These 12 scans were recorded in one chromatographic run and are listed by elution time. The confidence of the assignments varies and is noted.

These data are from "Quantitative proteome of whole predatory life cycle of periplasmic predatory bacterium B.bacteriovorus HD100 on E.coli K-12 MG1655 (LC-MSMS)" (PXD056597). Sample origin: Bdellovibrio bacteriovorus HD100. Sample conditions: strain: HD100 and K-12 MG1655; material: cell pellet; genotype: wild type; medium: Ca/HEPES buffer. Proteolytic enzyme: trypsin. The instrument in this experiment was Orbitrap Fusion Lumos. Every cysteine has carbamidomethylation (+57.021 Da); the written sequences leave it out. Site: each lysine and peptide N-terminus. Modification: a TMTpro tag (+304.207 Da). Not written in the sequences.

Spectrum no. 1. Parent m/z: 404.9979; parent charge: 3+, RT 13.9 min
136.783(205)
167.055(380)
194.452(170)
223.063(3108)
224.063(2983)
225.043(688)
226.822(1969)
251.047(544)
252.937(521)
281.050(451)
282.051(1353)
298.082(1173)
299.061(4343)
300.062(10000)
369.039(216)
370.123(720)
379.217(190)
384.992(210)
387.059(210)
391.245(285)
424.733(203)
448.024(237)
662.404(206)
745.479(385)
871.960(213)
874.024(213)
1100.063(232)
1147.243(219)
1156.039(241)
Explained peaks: no assignments
Putative IDs: not identified

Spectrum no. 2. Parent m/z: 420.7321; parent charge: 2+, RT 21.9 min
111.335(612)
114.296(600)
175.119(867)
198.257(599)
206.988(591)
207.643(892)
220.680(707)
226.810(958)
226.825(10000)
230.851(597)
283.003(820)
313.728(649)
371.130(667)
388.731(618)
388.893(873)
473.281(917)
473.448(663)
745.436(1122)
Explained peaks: no assignments
Putative IDs: unidentified

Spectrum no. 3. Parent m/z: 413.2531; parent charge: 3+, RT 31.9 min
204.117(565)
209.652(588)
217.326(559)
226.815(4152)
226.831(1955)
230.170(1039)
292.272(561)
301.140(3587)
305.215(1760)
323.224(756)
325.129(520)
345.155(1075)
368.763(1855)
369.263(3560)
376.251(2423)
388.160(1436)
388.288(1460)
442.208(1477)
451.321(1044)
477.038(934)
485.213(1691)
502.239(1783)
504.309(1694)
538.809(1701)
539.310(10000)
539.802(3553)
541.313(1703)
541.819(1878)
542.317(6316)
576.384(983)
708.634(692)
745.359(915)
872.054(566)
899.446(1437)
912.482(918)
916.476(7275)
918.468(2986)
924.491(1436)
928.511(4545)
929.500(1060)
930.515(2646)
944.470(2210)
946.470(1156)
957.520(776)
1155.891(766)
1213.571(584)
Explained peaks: no assignments
Putative IDs: no confident match

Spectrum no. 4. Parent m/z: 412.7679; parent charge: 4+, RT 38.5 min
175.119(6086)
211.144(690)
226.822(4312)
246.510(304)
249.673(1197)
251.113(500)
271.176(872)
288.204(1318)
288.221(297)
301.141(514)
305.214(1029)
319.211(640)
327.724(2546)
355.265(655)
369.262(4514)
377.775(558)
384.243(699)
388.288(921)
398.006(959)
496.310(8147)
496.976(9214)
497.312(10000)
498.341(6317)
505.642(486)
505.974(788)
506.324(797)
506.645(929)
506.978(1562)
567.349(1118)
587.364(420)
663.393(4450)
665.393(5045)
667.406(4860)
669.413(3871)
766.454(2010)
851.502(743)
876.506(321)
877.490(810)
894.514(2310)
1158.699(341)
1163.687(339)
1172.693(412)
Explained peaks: y1 = 175.12 | y4^2 = 249.67 | y2-NH3 = 271.18 | y2 = 288.20 | cleaved tag = 305.21 | y5-NH3^2 = 319.21 | y5^2 = 327.72 | b1^2 = 369.26 | b4^3 = 384.24 | y4 = 498.34 | b4-NH3^2 = 567.35 | y6-NH3 = 766.45 | y7-NH3 = 894.51
Putative IDs:
#1 KQERPLLR [probable]
Theoretical neutral mass: 1647.0441 Da | Bonds covered: 5 of 7 | Protein: Predicted metal-dependent hydrolase (Bd3303, Q6MI67) | Order not fixed by the main ion series: Q2-E3, P5-L6

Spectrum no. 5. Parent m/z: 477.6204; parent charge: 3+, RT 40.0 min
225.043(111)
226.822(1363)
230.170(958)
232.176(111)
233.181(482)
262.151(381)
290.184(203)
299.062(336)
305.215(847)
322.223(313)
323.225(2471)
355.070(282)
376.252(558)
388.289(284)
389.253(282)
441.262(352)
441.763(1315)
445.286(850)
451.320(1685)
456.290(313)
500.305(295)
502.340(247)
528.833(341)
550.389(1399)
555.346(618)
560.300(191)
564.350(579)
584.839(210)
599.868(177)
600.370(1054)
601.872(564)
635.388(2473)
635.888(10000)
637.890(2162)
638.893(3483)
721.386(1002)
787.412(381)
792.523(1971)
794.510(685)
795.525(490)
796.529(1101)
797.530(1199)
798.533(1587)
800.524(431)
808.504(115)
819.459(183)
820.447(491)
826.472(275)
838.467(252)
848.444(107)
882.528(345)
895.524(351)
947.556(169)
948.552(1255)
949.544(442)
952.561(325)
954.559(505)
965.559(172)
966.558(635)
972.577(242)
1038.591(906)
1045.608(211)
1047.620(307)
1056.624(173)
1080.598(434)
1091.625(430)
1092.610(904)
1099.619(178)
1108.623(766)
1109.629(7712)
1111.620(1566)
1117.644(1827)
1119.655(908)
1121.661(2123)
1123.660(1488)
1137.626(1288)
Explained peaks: no assignments
Putative IDs: no reliable match

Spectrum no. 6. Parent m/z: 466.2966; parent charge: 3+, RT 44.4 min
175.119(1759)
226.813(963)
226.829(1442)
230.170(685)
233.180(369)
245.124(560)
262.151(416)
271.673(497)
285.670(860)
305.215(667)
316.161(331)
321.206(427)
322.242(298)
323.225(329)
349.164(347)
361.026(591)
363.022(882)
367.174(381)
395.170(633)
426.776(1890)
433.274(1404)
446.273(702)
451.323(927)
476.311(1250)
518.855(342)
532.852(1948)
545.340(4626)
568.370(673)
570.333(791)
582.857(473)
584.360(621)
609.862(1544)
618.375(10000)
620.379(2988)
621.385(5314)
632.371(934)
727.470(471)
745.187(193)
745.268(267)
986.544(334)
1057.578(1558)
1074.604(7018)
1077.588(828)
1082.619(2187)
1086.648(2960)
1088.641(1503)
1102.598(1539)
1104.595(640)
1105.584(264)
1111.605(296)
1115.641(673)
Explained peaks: y1 = 175.12 | y2-NH3 = 245.12 | y2 = 262.15 | cleaved tag = 305.22 | y3-NH3 = 316.16 | y4 = 446.27 | b3^2 = 476.31 | b4^2 = 532.85 | b5^2 = 568.37
Putative IDs:
#1 VKDIASR [uncertain]

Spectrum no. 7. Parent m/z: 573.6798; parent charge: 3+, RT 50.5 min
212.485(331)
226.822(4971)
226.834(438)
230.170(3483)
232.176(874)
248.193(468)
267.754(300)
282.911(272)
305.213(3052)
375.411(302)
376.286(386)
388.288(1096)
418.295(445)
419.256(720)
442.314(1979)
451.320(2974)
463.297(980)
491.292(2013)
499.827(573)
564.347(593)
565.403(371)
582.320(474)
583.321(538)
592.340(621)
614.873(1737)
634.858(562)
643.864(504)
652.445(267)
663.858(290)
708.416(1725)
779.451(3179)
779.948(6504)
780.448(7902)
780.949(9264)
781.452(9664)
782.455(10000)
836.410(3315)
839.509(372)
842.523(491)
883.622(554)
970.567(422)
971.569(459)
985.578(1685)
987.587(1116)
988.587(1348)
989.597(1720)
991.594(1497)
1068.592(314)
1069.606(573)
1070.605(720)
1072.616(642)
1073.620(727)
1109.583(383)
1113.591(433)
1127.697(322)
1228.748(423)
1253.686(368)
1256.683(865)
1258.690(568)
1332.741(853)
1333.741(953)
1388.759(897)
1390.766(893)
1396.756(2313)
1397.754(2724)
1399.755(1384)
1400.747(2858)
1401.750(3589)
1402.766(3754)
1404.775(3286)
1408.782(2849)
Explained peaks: no assignments
Putative IDs: none found

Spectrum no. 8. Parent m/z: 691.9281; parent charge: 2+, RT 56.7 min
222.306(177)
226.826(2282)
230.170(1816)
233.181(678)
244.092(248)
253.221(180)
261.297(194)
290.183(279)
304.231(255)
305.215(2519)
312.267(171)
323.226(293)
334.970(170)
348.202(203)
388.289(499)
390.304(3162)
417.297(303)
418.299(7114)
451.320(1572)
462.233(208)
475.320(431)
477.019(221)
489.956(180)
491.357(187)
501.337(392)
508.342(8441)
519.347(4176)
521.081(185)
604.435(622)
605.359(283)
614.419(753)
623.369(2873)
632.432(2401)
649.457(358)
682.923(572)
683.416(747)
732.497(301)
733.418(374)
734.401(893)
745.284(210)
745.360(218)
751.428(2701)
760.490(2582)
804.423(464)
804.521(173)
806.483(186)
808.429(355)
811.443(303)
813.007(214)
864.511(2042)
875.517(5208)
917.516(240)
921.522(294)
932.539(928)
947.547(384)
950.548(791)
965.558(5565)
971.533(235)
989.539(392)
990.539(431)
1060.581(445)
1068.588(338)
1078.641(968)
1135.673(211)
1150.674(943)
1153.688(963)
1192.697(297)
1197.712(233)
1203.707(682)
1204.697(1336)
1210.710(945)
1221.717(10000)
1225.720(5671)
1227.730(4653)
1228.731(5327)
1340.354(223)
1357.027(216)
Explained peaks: no assignments
Putative IDs: not identified

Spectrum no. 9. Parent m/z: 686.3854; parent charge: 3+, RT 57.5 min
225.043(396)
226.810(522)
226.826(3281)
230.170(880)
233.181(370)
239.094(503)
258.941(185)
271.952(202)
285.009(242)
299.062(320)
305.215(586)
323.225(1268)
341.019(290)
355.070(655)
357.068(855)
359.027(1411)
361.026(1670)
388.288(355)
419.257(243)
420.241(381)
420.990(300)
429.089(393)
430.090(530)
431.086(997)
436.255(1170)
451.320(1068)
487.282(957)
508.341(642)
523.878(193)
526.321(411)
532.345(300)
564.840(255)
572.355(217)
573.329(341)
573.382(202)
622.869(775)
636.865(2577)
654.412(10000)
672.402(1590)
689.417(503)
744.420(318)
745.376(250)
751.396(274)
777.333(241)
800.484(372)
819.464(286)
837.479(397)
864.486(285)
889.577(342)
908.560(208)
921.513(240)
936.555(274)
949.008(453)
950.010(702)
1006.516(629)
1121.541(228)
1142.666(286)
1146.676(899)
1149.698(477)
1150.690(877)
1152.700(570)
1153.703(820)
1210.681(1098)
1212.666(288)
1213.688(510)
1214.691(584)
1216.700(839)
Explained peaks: no assignments
Putative IDs: unknown

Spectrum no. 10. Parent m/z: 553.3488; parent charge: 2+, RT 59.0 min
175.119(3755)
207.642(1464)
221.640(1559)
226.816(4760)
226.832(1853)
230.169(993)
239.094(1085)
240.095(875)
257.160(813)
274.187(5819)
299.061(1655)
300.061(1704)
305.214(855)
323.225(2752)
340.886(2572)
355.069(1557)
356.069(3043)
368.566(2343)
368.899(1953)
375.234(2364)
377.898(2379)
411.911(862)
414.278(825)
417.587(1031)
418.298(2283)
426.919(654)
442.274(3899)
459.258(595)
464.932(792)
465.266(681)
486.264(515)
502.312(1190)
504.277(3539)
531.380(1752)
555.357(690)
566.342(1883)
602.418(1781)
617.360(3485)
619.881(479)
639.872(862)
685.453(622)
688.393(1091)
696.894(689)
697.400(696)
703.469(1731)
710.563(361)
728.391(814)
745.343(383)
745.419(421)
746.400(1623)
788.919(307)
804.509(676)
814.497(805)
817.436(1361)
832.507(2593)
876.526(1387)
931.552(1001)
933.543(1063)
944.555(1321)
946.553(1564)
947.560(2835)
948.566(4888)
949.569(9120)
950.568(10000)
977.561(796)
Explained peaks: y1 = 175.12 | y2-NH3 = 257.16 | y2 = 274.19 | cleaved tag = 305.21 | b1 = 418.30 | y4-H2O = 486.26 | y4 = 504.28 | b2 = 531.38 | b3 = 602.42 | b4-H2O = 685.45 | y6 = 688.39 | b4 = 703.47 | a5 = 804.51 | b5-H2O = 814.50 | b5 = 832.51
Putative IDs:
#1 LLATEVR [favoured]

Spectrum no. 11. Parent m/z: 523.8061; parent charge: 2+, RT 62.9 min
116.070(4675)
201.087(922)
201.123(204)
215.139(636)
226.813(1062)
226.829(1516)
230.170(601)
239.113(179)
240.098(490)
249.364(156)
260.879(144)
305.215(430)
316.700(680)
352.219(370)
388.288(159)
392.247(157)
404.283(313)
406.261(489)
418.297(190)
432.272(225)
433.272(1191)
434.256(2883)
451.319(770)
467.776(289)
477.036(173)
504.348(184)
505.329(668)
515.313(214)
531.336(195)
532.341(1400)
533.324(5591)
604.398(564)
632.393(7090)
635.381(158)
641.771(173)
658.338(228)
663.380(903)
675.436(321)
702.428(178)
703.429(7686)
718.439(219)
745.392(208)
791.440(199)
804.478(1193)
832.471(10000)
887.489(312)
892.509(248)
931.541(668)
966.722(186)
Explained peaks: y1 = 116.07 | internal-AE = 201.09 | y2 = 215.14 | cleaved tag = 305.22 | a1 = 406.26 | b1 = 434.26 | a2 = 505.33 | b2-H2O = 515.31 | b2 = 533.32 | a3 = 604.40 | b3 = 632.39 | a4 = 675.44 | b4 = 703.43 | a5 = 804.48 | b5 = 832.47 | b6 = 931.54
Putative IDs:
#1 EVVAEVP [favoured]

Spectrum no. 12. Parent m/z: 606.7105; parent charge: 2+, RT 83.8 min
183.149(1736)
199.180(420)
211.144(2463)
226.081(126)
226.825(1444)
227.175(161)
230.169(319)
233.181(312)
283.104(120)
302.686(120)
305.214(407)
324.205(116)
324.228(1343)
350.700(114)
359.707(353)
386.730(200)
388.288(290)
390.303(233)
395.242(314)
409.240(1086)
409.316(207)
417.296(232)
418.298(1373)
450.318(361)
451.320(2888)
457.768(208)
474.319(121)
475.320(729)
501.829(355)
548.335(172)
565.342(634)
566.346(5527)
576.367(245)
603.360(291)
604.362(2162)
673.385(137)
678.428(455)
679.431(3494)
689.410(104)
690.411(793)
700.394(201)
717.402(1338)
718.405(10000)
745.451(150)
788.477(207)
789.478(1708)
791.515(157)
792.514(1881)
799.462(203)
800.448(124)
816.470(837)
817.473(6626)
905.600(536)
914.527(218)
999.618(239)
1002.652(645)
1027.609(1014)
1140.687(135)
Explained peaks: no assignments
Putative IDs: none found
Some peaks fit a peptide that may have been co-isolated: LGENVPLLIDK (3+), giving y1 = 451.32 | b2 = 475.32 | y2 = 566.35 | b3 = 604.36 | y3 = 679.43 | b4 = 718.41 | y4 = 792.51 | b5 = 817.47 | y5 = 905.60 | b6 = 914.53 | y6 = 1002.65 | b7 = 1027.61